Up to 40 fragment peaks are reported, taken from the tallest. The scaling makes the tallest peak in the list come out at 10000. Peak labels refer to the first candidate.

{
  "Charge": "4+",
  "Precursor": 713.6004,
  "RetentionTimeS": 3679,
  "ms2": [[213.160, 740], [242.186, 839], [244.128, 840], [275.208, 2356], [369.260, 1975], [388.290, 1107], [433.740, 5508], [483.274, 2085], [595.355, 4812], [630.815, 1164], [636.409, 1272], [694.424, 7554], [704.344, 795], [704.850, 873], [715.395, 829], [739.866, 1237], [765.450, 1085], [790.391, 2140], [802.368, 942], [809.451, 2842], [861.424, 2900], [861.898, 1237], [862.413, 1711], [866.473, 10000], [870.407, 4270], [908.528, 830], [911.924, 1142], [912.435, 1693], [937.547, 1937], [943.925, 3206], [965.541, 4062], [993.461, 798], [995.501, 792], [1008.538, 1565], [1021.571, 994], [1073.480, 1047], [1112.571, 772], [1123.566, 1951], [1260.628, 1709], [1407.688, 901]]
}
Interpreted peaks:
- 275.208: y2
- 388.290: y3
- 636.409: y5
- 765.450: y6
- 1008.538: y8
- 1123.566: y9
- 1260.628: y10
- 630.815: y10++
- 1407.688: y11
- 704.344: y11++
- 739.866: y12++
- 790.391: y13++
- 870.407: y14++
- 943.925: y15++
- 993.461: y16++
- 213.160: b2
- 369.260: b3
- 595.355: b5
- 694.424: b6
- 866.473: b7
- 433.740: b7++
- 965.541: b8
- 483.274: b8++
- 1112.571: b9
- 861.898: y14-NH3++
- 911.924: y15-CH4SO++
- 937.547: a8
- 242.186: internal LK
- 704.850: y11++ isotope
Possible sequences:
  LVRPEVD(+57.02)VM(+15.99)C(+57.02)TAFHDNEETFLKK (prob. 90%)
PTMs: carbamidomethylation on D7, oxidation on M9 and carbamidomethylation on C10
Calculated mass: 2850.3681 Da
Precursor error: +1.6 ppm
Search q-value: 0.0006
Source protein: Albumin (ALB, P02768)
Organism: Homo sapiens

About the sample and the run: Sample organism: Homo sapiens. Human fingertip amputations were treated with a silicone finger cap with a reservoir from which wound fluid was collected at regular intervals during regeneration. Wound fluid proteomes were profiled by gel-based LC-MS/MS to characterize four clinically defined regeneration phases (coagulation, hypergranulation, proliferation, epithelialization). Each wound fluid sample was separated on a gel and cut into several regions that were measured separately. Conditions of this sample: material: wound fluid; clinical group: fingertip amputation wound; treatment: silicone finger cap. Peptides were produced with trypsin as the protease. The experiment used Q Exactive HF as its mass spectrometer.